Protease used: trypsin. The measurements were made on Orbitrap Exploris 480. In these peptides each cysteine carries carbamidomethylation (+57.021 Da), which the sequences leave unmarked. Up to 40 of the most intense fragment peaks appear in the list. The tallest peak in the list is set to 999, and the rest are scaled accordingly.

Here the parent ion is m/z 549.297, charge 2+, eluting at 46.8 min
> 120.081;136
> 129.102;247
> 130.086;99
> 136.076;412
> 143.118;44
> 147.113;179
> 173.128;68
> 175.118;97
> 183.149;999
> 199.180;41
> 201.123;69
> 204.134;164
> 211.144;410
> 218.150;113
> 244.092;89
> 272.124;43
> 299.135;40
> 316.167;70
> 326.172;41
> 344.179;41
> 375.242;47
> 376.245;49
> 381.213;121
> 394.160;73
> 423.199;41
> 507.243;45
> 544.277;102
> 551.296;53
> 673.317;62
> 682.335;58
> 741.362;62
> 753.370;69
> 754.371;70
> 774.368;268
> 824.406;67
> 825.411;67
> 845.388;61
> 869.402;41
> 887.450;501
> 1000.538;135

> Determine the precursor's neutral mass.
Subtract 1.00728 from the m/z and multiply the result by 2: 1096.579 Da.

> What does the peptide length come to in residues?
A total of 9 residues.

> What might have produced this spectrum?
PIITEYYAK - very high

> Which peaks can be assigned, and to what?
y(1) (147.113), y(2) (218.150), y(3) (381.213), y(4) (544.277), y(5) (673.317), y(6) (774.368), y(7) (887.450), y(8) (1000.538), b(2) (211.144), y(1)-18 (129.102), y(1)-17 (130.086), y(2)-17 (201.123), a(2) (183.149), internal-ITE-18 (326.172), internal-ITE (344.179), internal-TEY (394.160), internal-ITEY (507.243), Imm-Y (136.076)

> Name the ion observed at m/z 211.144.
m/z 211.144 corresponds to b(2), i.e. the first 2 residues (PI), charge 1+.

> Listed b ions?
b2.